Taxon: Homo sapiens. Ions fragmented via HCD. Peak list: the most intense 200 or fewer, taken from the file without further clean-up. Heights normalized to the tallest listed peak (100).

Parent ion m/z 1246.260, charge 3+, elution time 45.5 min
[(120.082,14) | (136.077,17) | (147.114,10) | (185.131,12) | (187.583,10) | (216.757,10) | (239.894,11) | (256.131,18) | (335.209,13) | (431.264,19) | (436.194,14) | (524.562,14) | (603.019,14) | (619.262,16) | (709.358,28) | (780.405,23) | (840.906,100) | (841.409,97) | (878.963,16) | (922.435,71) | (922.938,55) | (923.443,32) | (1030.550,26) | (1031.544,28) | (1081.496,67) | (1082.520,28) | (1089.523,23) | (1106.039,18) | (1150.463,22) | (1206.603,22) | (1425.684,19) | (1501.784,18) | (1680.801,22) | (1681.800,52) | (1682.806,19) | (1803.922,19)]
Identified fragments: 147.114 y1 +K, 431.264 y4 +NGI, 709.358 y6 +YD, 780.405 y7 +A, 1081.496 y9 +DW, 1425.684 y13, 1680.801 y16 +PAS, 840.906 y16^2, 922.435 y17^2 +Y, 256.131 int(GPT), 136.077 imm. Y, 841.409 y16^2 isotope, 922.938 y17^2 isotope, 923.443 y17^2 2nd isotope
Sequence: [Acetyl]-LASVSGTEYQVGPTC[Carbamidomethyl]TTVYPASGSSIDWAYDNGIK
Probability: 60%